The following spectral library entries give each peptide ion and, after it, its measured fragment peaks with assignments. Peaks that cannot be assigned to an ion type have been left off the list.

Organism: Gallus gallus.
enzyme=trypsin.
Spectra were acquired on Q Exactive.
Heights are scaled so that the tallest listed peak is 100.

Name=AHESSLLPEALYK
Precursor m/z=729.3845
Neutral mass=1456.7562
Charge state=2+
110.072 ... 43 (Imm-H)
130.084 ... 12 (y1-NH3)
136.078 ... 36 (Imm-Y)
147.111 ... 34 (y1)
181.109 ... 19 (a2)
209.104 ... 100 (b2)
239.113 ... 3 (internal-HE-CO)
267.109 ... 8 (internal-HE)
298.140 ... 21 (internal-PEA)
310.176 ... 24 (y2)
320.134 ... 7 (b3-H2O)
338.146 ... 32 (b3)
411.223 ... 12 (internal-LPEA)
423.264 ... 7 (y3)
425.178 ... 9 (b4)
607.285 ... 11 (b6-H2O)
693.868 ... 12 (y12++)
720.395 ... 56 (y6)
738.376 ... 30 (b7)
833.470 ... 13 (y7)
1120.620 ... 26 (y10)
1249.670 ... 29 (y11)
END
Probability: 99%

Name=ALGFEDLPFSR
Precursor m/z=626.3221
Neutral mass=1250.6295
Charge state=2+
102.055 ... 13 (Imm-E)
112.087 ... 4 (Imm-R-NH3)
120.081 ... 100 (Imm-F)
157.131 ... 94 (a2)
175.119 ... 36 (y1)
185.126 ... 45 (b2)
242.150 ... 25 (b3)
489.246 ... 13 (y4-NH3)
506.274 ... 72 (y4)
619.356 ... 62 (y5)
734.383 ... 39 (y6)
863.425 ... 48 (y7)
1067.517 ... 76 (y9)
END
Probability: 99%